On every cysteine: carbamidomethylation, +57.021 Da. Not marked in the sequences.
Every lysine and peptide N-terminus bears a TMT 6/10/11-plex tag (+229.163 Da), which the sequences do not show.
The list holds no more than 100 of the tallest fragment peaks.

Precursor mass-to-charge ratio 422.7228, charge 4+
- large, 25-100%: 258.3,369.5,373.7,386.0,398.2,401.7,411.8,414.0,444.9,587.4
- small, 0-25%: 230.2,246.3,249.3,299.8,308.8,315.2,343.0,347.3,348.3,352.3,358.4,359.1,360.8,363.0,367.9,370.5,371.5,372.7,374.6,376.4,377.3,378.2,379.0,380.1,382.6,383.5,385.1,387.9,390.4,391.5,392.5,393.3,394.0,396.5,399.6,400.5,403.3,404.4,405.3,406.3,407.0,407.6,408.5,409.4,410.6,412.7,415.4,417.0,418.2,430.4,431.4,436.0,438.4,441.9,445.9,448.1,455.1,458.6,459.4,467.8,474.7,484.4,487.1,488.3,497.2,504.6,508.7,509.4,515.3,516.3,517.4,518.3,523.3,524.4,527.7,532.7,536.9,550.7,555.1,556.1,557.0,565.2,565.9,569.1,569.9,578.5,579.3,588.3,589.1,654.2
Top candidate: ATDHPHPSTPATAR (0.99)
Modified residues: only the fixed ones | Chemical formula: C69[13C]4H115N22[15N]O23 | Intensity explained: 17% | Bond coverage: 4 of 13 | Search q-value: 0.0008 | Precursor neutral mass: 1686.862 Da
Peak assignments: 258.3: y5 2+; 347.3: y3; 358.4: b8 3+; 444.9: b6 2+; 515.3: y5; 516.3: y5 M+1; 578.5: b9-H2O 2+; 587.4: b9 2+

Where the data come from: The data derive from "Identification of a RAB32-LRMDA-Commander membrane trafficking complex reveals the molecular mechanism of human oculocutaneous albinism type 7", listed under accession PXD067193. The analysed material came from Homo sapiens. Experimental condition: material: GFP-trap pulldown from cultured cells; treatment: GFP-trap pull-down; method: TMT 10plex, high-pH fractionated, SPS-MS3, Proteome Discoverer result file. The peptides result from digestion with trypsin. Dissociation method: CID. Fragment tolerance: 0.5 m/z.